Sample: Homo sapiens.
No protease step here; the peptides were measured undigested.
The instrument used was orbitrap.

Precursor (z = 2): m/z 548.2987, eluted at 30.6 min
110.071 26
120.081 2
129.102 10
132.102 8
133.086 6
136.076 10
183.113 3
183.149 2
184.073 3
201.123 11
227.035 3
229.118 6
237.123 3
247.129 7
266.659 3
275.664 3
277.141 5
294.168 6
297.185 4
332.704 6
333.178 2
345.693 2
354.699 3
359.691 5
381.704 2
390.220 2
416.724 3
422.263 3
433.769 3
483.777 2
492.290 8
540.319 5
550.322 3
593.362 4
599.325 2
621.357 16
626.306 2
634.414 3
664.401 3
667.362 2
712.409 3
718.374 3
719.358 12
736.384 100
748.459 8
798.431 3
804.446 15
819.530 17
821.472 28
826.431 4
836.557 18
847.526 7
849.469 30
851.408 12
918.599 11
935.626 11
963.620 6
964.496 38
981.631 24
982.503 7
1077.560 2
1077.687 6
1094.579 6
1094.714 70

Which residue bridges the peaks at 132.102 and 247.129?
The step is 115.027; aspartate (D) has residue mass 115.027 and matches it.

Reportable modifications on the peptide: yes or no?
None to report.

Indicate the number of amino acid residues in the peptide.
Length: 9 residues.

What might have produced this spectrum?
{"HRKQADLDL": "99%"}

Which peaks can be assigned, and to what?
y_1 = 132.10, y_2 = 247.13, b_2 = 294.17, b_3 = 422.26, b_4 = 550.32, b_4++ = 275.66, b_5 = 621.36, b_6 = 736.38, b_7 = 849.47, b_8 = 964.50, y_2-H2O = 229.12, b_2-NH3 = 277.14, b_4-H2O++ = 266.66, b_6-H2O = 718.37, b_6-NH3 = 719.36, b_6-H2O++ = 359.69, b_7-NH3++ = 416.72, a_5 = 593.36, a_7 = 821.47, Imm-H = 110.07

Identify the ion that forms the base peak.
The annotation at m/z 736.384 is b_6, which stands for the first 6 residues (HRKQAD), charge 1+.